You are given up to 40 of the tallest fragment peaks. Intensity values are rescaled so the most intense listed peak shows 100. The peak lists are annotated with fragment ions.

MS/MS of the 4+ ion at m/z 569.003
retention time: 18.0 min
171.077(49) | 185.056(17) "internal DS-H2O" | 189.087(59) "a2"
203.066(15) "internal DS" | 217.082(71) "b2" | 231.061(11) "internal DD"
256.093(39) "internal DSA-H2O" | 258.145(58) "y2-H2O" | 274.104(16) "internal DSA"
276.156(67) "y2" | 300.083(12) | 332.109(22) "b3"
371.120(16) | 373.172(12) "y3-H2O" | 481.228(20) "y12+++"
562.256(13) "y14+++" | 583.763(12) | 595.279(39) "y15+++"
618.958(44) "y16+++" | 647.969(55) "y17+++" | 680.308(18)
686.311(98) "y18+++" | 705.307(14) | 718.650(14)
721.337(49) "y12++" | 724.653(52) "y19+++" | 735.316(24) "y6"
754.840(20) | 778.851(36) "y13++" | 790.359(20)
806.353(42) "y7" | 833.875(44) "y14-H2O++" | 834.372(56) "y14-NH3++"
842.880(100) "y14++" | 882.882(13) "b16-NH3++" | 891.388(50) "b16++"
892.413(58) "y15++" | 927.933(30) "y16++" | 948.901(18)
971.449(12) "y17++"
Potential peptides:
#1 TDDSAVQDVRNEHADQTDEK (very strong, 99%)
Elemental formula: C89H141N29O41; Matched intensity: 86%; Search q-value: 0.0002; Stretches of unproven order: V9-H13, D15-Q16, T17-D18, E19-K20

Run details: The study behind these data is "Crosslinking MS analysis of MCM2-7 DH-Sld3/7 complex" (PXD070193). In terms of species, the sample is from Saccharomyces cerevisiae. Experimental condition: run type: fraction series; material: purified MCM2-7 double hexamer-Sld3/Sld7 protein complex; treatment: BS3 crosslinking; dose: 5 mM BS3; extract: tryptic peptides, size exclusion enriched crosslinked peptides; fraction: SEC fraction 10. Enzymatic digestion was performed using trypsin. Run on Orbitrap Fusion Lumos.